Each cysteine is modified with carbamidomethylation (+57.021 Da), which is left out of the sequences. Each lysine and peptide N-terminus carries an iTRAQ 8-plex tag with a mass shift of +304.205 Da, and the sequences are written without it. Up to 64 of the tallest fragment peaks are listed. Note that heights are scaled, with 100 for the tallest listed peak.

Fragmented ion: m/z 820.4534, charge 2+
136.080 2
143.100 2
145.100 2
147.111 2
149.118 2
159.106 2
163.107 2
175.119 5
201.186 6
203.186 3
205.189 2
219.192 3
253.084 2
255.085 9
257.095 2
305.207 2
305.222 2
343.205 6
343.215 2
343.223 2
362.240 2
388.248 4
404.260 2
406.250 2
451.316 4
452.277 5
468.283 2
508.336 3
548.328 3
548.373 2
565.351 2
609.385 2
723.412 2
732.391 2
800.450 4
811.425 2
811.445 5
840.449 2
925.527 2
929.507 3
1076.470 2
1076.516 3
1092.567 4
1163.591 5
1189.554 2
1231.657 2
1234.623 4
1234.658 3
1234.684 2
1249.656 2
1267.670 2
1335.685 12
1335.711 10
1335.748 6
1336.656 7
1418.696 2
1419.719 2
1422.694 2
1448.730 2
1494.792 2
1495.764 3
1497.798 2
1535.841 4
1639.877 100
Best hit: TAAYEALNEVVR
Assignment confidence: 0.90
PTMs: only the fixed ones; Elemental formula: C65[13C]7H118N19[15N]O23; Calculated mass: 1638.8884 Da; Explained intensity: 14%; Cleavages seen: 7 of 11; Measured neutral mass: 1638.892 Da; Order taken from the database: A6-E9
Assignments: 175.119 [y1]; 548.328 [b3]; 800.450 [y7]; 811.445 [precursor-H2O^2+]; 840.449 [b5]; 929.507 [y8]; 1092.567 [y9]; 1163.591 [y10]; 1234.658 [y11]; 1249.656 [b9-H2O]; 1267.670 [b9]; 1448.730 [b11-NH3]

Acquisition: Taxon: Arachis hypogaea. Recorded for this sample: run type: fraction series; material: shell; extract: high-pH reversed-phase peptide fraction; itraq channels: mixed treatment conditions. Cleavage enzyme: trypsin. Mass spectrometer used: TripleTOF 5600.